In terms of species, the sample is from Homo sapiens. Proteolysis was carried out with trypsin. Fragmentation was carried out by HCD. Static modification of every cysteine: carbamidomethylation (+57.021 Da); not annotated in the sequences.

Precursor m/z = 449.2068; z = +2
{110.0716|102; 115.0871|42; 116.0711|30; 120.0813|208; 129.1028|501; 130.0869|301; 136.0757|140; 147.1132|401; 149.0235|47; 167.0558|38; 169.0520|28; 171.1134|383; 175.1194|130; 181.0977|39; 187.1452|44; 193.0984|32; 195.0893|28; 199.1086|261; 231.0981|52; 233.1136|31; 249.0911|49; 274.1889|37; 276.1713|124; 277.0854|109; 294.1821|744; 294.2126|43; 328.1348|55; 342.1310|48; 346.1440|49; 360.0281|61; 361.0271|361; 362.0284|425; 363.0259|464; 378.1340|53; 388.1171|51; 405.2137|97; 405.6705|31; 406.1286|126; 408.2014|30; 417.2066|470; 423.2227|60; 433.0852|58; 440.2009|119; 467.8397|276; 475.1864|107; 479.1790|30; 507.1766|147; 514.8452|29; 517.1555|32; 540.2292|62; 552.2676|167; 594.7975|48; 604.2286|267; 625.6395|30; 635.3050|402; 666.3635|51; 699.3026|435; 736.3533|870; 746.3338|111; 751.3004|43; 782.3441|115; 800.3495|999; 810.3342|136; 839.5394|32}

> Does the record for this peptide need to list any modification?
Yes. What should be reported: oxidation on M3.

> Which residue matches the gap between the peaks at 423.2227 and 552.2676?
A gap of 129.0449 fits glutamate (E), residue mass 129.0426.

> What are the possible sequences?
1) PTM[Oxidation]EEFK: 0.99

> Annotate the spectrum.
F immonium 120.08; y1-H2O 129.10; y1-NH3 130.09; y1 147.11; a2 171.11; b2-H2O 181.10; b2 199.11; int(TM[Oxidation]) 249.09; y2-H2O 276.17; int(M[Oxidation]E) 277.09; y2 294.18; b3-H2O 328.13; b3 346.14; int(TM[Oxidation]E) 378.13; int(M[Oxidation]EE-H2O) 388.12; y3-H2O 405.21; int(M[Oxidation]EE) 406.13; prec-CH4SO(2+) 417.21; y3 423.22; prec-H2O(2+) 440.20; b4 475.19; int(TM[Oxidation]EE) 507.18; b5-CH4SO 540.23; y4 552.27; b5 604.23; y5-CH4SO 635.31; y5 699.30; y6-CH4SO 736.35; b6 751.30; y6-H2O 782.34; y6 800.35

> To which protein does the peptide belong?
Lysine-specific demethylase 4B (KDM4B, O94953), residues 20 to 26.

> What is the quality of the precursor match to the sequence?
m/z (calc) = 449.2048; error = +4.5 ppm.